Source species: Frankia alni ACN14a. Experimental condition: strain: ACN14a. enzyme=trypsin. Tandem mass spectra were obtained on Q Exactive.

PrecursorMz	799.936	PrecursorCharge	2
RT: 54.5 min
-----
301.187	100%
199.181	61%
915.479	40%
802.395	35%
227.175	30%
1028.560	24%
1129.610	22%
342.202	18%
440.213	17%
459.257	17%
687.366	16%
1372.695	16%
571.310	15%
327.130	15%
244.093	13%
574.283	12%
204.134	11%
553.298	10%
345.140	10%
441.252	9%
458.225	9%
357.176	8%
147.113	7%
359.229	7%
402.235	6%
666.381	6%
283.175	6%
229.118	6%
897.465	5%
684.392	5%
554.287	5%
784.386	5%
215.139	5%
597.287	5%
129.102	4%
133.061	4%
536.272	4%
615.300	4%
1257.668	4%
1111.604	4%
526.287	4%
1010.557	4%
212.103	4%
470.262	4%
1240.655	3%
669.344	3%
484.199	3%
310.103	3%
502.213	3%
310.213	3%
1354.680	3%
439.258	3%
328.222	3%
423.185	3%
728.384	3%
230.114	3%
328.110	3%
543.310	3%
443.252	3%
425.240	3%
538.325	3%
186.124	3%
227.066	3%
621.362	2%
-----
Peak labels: 301.187: y3, 199.181: a2, 915.479: y9, 802.395: y8, 227.175: b2, 1028.560: y10, 1129.610: y11, 342.202: b3, 459.257: y5, 687.366: y7, 1372.695: y13, 571.310: b5, 327.130: internal-DQT-18, 244.093: internal-DQ, 574.283: y6, 204.134: y2, 553.298: b5-18, 345.140: internal-DQT, 458.225: internal-LDQT, 357.176: internal-LDQ, 147.113: y1, 402.235: y4, 666.381: b6-18, 283.175: y3-18, 229.118: internal-LD, 897.465: y9-18, 684.392: b6, 554.287: b5-17, 784.386: y8-18, 215.139: internal-TL, 129.102: y1-18, 1257.668: y12, 1111.604: y11-18, 1010.557: y10-18, 212.103: internal-QT-18, 470.262: b4, 310.213: internal-TLI-18, 1354.680: y13-18, 328.222: internal-TLI, 230.114: internal-QT, 543.310: a5, 443.252: internal-TLID, 186.124: y2-18
Plausible peptides:
1) LLDQTLIDLDGTPGK (confidence 99%)
Molecular formula: C70H119N17O25; Monoisotopic mass: 1597.8563 Da; Matched intensity: 86%; Cleavages seen: 13 of 14; Protein's organism: Frankia alni; Order not shown by the fragments: none